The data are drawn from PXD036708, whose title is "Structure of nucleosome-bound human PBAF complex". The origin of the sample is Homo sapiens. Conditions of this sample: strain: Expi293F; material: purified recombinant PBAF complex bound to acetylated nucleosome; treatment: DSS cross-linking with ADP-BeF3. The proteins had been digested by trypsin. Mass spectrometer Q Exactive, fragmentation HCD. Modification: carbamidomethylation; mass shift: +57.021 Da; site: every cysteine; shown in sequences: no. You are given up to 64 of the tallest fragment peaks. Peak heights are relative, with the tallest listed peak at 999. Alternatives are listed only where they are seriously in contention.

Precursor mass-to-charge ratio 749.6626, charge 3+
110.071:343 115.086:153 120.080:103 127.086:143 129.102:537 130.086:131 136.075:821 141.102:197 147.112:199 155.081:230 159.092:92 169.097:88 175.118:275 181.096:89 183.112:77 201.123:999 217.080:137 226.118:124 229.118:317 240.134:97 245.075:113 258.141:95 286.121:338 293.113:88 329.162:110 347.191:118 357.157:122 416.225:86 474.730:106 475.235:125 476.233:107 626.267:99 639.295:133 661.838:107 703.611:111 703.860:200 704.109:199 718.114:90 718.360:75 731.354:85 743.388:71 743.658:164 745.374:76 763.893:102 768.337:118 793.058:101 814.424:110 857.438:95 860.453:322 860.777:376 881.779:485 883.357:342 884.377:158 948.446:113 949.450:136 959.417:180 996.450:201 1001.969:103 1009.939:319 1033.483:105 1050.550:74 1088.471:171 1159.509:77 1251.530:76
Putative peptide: DLTDEEKQEYLN(deam)EYEAEK
Conf.: 99%
Alternative assignments: -
Molecular formula: C96H143N21O41 | Calculated monoisotopic mass: 2245.9750 Da | Error: -4.0 ppm | Share of listed intensity explained: 44% | Cleavages seen: 10 of 17 | Protein: SWI/SNF-related matrix-associated actin-dependent regulator of chromatin subfamily E member 1 (SMARCE1, Q969G3) | Position in protein: 106-123
Assignments: 129.10 (y_1-H2O), 130.09 (y_1-NH3), 136.08 (Y immonium), 147.11 (y_1), 201.12 (a_2), 229.12 (b_2), 258.14 (y_2-H2O), 347.19 (y_3), 476.23 (y_4), 626.27 (b_10²⁺), 639.30 (y_5), 743.66 (prec-H2O³⁺), 768.34 (y_6), 883.36 (y_7), 959.42 (b_8), 996.45 (y_8), 1009.94 (y_16²⁺), 1088.47 (b_9), 1159.51 (y_9), 1251.53 (b_10)